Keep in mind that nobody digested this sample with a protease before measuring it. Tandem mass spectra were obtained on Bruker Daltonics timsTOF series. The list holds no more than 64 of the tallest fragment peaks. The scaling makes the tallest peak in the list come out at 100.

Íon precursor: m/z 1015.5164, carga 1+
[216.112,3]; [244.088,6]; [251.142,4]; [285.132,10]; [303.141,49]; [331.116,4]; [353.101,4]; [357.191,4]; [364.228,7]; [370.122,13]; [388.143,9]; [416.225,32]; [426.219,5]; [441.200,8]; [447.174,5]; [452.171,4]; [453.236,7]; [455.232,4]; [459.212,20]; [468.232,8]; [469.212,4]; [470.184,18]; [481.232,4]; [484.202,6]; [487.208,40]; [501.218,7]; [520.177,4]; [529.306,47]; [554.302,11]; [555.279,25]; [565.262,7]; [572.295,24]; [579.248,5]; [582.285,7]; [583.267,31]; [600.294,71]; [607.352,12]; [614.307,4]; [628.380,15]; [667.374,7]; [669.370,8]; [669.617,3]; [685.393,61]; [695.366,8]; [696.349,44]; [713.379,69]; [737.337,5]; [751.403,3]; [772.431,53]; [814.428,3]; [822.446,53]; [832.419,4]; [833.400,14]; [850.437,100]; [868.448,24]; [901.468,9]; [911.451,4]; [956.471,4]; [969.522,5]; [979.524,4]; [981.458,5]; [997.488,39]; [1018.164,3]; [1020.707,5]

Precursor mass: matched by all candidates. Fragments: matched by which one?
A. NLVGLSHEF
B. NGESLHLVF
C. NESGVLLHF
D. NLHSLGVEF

The answer is C, NESGVLLHF.

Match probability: 0.99
Fragment annotation: b8 at 850.437; b6 at 600.294; b7 at 713.379; y6 at 685.393; a8 at 822.446; y7 at 772.431; y2 at 303.141; y4 at 529.306; b7-NH3 at 696.349; b5 at 487.208; precursor-H2O at 997.488; y3 at 416.225; b6-NH3 at 583.267; a6 at 572.295; a5 at 459.212; b5-NH3 at 470.184; y5 at 628.380; b8-NH3 at 833.400; b4-H2O at 370.122; y2-H2O at 285.132; b4 at 388.143; y8 at 901.468; b7-H2O at 695.366; int LLH at 364.228; b6-H2O at 582.285; b2 at 244.088; b8-H2O at 832.419; b3 at 331.116